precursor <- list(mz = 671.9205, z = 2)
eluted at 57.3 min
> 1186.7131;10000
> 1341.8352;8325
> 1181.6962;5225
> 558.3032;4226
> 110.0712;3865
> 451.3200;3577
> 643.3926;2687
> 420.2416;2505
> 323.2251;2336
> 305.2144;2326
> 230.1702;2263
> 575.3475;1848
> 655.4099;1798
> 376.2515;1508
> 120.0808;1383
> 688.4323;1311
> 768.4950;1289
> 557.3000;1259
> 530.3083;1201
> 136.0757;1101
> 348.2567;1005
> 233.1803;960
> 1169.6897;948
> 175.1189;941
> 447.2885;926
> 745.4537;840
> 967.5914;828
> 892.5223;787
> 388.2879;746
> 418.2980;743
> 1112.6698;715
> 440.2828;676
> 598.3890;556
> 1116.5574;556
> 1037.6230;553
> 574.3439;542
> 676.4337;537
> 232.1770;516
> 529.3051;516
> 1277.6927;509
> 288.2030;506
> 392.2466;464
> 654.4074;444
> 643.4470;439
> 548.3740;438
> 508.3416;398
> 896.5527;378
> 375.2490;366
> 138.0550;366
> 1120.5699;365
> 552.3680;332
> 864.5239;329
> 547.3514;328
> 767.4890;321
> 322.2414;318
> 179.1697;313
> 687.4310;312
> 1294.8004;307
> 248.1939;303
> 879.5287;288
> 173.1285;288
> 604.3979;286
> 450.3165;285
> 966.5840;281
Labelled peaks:
451.3200,y1
305.2144,tag ion
575.3475,b3
655.4099,y3
376.2515,b1
120.0808,imm(F)
688.4323,b4
768.4950,y4
348.2567,a1
447.2885,b2
745.4537,b5
967.5914,y6
892.5223,b6
598.3890,y2
896.5527,y5
864.5239,a6
547.3514,a3
879.5287,y5-NH3
Interpretation: (tmtpro)-AAQLGFK(tmtpro) - very high
Calculated mass: 1341.8266 Da; Precursor mass error: -0.1 ppm; Share of listed intensity explained: 26%; Bonds covered: 6 of 6; Protein: Dihydrolipoyl dehydrogenase, mitochondrial (Dld, Q6P6R2); Location: 60-66; Species: Rattus norvegicus; Residues the ladder does not order: none

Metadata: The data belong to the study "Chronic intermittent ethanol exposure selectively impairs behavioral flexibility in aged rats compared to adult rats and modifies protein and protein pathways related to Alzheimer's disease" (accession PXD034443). The sample under study is from Rattus norvegicus. Experimental condition: material: hippocampus; time: young adult (8 weeks old at start); tmt mix: ethanol gavage and water gavage rats; fraction: 16. Protein digestion was performed with trypsin. Instrument = Q Exactive HF.